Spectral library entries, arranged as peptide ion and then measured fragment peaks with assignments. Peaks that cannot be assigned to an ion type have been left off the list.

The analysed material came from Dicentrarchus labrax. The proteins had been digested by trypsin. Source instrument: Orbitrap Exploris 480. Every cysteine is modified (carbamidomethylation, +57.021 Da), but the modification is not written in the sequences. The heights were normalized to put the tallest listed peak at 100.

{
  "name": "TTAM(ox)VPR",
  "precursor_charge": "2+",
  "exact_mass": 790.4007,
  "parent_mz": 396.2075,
  "MZ": [175.1062, 185.0920, 203.1025, 227.6426, 255.1448, 256.1259, 259.6414, 263.1613, 272.1713, 274.1403, 295.1609, 313.6839, 336.6792, 345.6826, 364.2092, 371.2397, 387.2041, 454.2762, 518.2753, 525.3147, 589.3128, 626.3626, 672.3530, 690.3600],
  "abundance": [65, 29, 34, 6, 16, 8, 5, 17, 34, 4, 14, 6, 3, 7, 3, 36, 4, 31, 40, 99, 100, 19, 5, 19],
  "ann": ["a(2)", "b(2)-H2O", "b(2)", "y(4)-CH4SO++", "y(2)-NH3", "b(3)-H2O", "y(4)++", "y(5)-CH4SO++", "y(2)", "b(3)", "y(5)++", "y(6)-CH4SO++", "y(6)-H2O++", "y(6)++", "parent-CH4SO++", "y(3)", "parent-H2O++", "y(4)-CH4SO", "y(4)", "y(5)-CH4SO", "y(5)", "y(6)-CH4SO", "y(6)-H2O", "y(6)"]
}
Estimated confidence: 99%

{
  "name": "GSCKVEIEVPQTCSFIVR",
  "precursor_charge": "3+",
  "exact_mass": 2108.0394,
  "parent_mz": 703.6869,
  "MZ": [120.0809, 133.0431, 175.1190, 198.1237, 215.1393, 226.1185, 229.1182, 243.1339, 274.1880, 287.0811, 289.1337, 305.0918, 327.1669, 387.2724, 433.1854, 452.2167, 471.2433, 496.7515, 505.7570, 514.2440, 532.2542, 545.2805, 545.7747, 554.2841, 621.3728, 643.2822, 661.2982, 756.3721, 774.3832, 781.4023, 882.4500, 903.4238, 984.4838, 992.5021, 993.4828, 1002.4902, 1010.5082, 1089.5509, 1090.5455, 1107.5610, 1206.6379],
  "abundance": [6, 4, 18, 13, 3, 45, 4, 7, 8, 5, 4, 4, 10, 7, 6, 6, 5, 7, 4, 5, 16, 33, 39, 100, 19, 7, 25, 3, 22, 32, 80, 42, 7, 4, 12, 34, 30, 8, 9, 98, 5],
  "ann": ["immonium F", "immonium C(cam)", "y(1)", "internal PQ-CO", "internal EI-CO", "internal PQ", "internal VE", "internal EI", "y(2)", "b(3)-H2O", "internal CK", "b(3)", "internal PQT", "y(3)", "b(4)", "b(8)++", "internal VEIE", "y(8)-H2O++", "y(8)++", "b(5)-H2O", "b(5)", "y(9)-H2O++", "y(9)-NH3++", "y(9)++", "y(5)", "b(6)-H2O", "b(6)", "b(7)-H2O", "b(7)", "y(6)", "y(7)", "b(8)", "b(9)-H2O", "y(8)-H2O", "y(8)-NH3", "b(9)", "y(8)", "y(9)-H2O", "y(9)-H2O 13C", "y(9)", "y(10)"]
}
Estimated confidence: 99%